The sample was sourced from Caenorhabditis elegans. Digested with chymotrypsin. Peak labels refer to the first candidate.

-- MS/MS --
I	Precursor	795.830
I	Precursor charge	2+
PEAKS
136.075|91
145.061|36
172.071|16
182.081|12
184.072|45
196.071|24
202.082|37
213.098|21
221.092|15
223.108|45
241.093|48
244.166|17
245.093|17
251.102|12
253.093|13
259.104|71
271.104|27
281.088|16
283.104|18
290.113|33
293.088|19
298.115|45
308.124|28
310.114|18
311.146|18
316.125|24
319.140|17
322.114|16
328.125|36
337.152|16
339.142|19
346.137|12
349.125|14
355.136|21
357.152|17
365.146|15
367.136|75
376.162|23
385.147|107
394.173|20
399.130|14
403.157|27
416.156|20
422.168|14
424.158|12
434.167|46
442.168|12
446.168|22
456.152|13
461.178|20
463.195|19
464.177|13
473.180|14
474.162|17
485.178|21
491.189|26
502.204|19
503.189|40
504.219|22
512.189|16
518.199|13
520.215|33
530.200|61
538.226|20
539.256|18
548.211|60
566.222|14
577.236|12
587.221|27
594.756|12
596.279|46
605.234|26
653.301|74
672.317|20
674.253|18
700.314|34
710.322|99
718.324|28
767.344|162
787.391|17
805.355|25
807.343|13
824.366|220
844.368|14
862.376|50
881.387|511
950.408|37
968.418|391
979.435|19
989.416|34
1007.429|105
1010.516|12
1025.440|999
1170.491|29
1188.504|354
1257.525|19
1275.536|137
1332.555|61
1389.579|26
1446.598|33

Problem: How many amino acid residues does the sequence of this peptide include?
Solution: Peptide length = 20 residues.

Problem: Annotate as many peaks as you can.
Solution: [(136.08, "Y immonium"), (145.06, "b2"), (172.07, "internal-GGG"), (182.08, "y1"), (184.07, "b3-H2O"), (202.08, "b3"), (221.09, "internal-YG"), (241.09, "b4-H2O"), (251.10, "y2-H2O"), (259.10, "b4"), (298.12, "b5-H2O"), (308.12, "y3-H2O"), (316.13, "b5"), (365.15, "internal-GGSY"), (385.15, "b6-H2O"), (403.16, "b6"), (504.22, "y13-H2O++"), (538.23, "a7"), (539.26, "y5"), (548.21, "b7-H2O"), (566.22, "b7"), (594.76, "y14++"), (596.28, "y6"), (605.23, "b8-H2O"), (653.30, "y7"), (710.32, "y8"), (767.34, "y9"), (807.34, "y10-NH3"), (824.37, "y10"), (881.39, "y11"), (950.41, "y12-H2O"), (968.42, "y12"), (1007.43, "y13-H2O"), (1025.44, "y13"), (1170.49, "y14-H2O"), (1188.50, "y14"), (1257.53, "y15-H2O"), (1275.54, "y15"), (1332.56, "y16"), (1389.58, "y17"), (1446.60, "y18")]

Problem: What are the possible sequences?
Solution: GSGGGSYGSGGGGGGGRGSY [99%]

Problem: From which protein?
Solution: Keratin, type II cytoskeletal 1 (KRT1, P04264, Homo sapiens), residues 533 to 552.

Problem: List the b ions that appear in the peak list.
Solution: b2, b3, b4, b5, b6 and b7.

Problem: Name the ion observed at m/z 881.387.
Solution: m/z 881.387 is assigned as y11, that is, the last 11 residues (GGGGGGGRGSY), charge 1+.